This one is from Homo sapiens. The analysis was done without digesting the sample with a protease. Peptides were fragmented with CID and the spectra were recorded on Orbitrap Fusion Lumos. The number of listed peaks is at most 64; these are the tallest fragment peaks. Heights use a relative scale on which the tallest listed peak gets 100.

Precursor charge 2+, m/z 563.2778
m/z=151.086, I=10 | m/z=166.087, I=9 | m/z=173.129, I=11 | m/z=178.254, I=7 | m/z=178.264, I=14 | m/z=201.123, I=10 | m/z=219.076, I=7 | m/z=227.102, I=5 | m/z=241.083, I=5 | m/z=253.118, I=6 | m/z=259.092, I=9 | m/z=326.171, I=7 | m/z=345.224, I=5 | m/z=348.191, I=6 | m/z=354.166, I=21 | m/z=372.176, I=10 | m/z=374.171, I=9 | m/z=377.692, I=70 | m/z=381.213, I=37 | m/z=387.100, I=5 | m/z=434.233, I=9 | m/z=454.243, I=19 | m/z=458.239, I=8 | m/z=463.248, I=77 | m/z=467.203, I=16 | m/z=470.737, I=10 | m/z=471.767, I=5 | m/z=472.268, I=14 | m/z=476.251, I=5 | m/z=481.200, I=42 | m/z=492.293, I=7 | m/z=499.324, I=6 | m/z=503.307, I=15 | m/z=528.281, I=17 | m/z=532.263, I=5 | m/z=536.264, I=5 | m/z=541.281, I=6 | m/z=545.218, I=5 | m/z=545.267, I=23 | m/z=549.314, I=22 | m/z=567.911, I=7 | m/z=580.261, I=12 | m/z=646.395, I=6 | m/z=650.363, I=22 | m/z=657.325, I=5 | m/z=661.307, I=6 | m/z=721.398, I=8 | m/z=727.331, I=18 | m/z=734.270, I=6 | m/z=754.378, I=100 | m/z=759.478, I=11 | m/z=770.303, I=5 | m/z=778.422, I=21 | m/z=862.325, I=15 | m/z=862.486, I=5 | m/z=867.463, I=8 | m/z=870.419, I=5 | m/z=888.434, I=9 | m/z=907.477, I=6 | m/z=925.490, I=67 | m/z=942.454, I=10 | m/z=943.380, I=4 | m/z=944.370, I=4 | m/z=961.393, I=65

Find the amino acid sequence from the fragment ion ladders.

A precursor at m/z 563.2778 with charge 2+ means a neutral mass of 1124.541 Da.

y series, reading in from the C-terminus, initial value water plus a proton (19.018):
y1 166.087: +147.069 = F
y2 253.118: +87.031 = S
y3 381.213: +128.095 = K
y4 528.281: +147.068 = F
y5 657.325: +129.044 = E
y6 754.378: +97.053 = P
y7 867.463: +113.085 = L/I
Step from the last y ion to MH+: 258.09 = maybe E + E

b ladder (N-terminus first), start = proton (1.007):
b2 259.092: +258.085 = maybe E + E
b3 372.176: +113.084 = L/I

What the steps support is {258.085}LPEFKSF; they leave the rest open. L = Leu or Ile.

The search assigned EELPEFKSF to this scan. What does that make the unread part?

258.085 Da is EE, whose residues add up to 258.085.
Its calculated mass is 1124.539 Da, and the precursor gives 1124.541.

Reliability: confident, 99%
Peak labels:
| m/z | ion |
|---|---|
| 754.378 | y(6)+ |
| 377.692 | y(6)++ |
| 381.213 | y(3)+ |
| 354.166 | b(3)-H2O+ |
| 727.331 | b(6)-H2O+ |
| 528.281 | y(4)+ |
| 580.261 | b(5)-H2O+ |
| 372.176 | b(3)+ |
| 942.454 | b(8)-H2O+ |
| 434.233 | y(7)++ |
| 259.092 | b(2)+ |
| 166.087 | y(1)+ |
| 374.171 | internal-PEF |
| 867.463 | y(7)+ |
| 253.118 | y(2)+ |
| 241.083 | b(2)-H2O+ |
| 657.325 | y(5)+ |
Probable co-eluting peptide: NEIDDM[+15.9949]QVF, charge 2, m/z 563.74; its peaks: b(6)+ 734.270, y(6)+ 770.303, b(7)+ 862.325, b(8)+ 961.393